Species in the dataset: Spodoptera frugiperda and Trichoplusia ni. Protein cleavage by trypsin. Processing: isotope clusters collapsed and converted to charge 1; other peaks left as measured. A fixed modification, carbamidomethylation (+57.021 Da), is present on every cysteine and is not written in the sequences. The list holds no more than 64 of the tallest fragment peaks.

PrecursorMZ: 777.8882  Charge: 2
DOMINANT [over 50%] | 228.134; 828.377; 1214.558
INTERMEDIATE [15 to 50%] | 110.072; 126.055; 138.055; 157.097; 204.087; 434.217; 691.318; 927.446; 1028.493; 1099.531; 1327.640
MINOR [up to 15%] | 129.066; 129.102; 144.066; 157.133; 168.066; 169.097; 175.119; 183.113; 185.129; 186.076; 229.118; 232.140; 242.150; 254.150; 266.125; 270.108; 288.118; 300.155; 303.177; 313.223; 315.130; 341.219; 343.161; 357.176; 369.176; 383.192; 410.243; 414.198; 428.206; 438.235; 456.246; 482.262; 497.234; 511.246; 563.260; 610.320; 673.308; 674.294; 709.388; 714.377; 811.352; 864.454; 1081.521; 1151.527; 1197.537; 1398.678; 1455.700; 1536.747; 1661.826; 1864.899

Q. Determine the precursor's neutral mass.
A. (m/z − 1.00728) × 2 = 1553.762 Da.

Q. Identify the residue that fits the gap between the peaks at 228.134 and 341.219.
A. With a residue mass of 113.084, leucine or isoleucine (L/I) matches the gap of 113.085.

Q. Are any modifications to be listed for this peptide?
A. Modifications to report: none.

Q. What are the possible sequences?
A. VGALDATVHQEMAGR
Confidence: firm, 99%

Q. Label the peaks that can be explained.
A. 110.07 = Imm-H, 129.07 = internal GA, 129.10 = a2+, 157.10 = b2+, 157.13 = internal AL-CO, 175.12 = y1+, 185.13 = internal AL, 228.13 = b3+, 229.12 = internal LD, 232.14 = y2+, 242.15 = internal GAL, 266.13 = internal HQ, 270.11 = internal DAT-H2O, 288.12 = internal DAT, 300.16 = internal ALD, 303.18 = y3+, 313.22 = a4+, 341.22 = b4+, 357.18 = internal GALD, 434.22 = y4+, 438.24 = b5-H2O+, 456.25 = b5+, 563.26 = y5+, 610.32 = b7-H2O+, 673.31 = y6-H2O+, 674.29 = y6-NH3+, 691.32 = y6+, 709.39 = b8-H2O+, 811.35 = y7-NH3+, 828.38 = y7+, 864.45 = b9+, 927.45 = y8+, 1028.49 = y9+, 1081.52 = y10-H2O+, 1099.53 = y10+, 1197.54 = y11-NH3+, 1214.56 = y11+, 1327.64 = y12+, 1398.68 = y13+, 1455.70 = y14+

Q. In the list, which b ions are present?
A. b2, b3, b4, b5 and b9.

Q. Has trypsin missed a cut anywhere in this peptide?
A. No missed cleavages.

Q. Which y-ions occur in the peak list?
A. y1, y2, y3, y4, y5, y6, y7, y8, y9, y10, y11, y12, y13 and y14.

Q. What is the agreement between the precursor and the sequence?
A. theoretical_mz=777.8883; error=-0.1 ppm.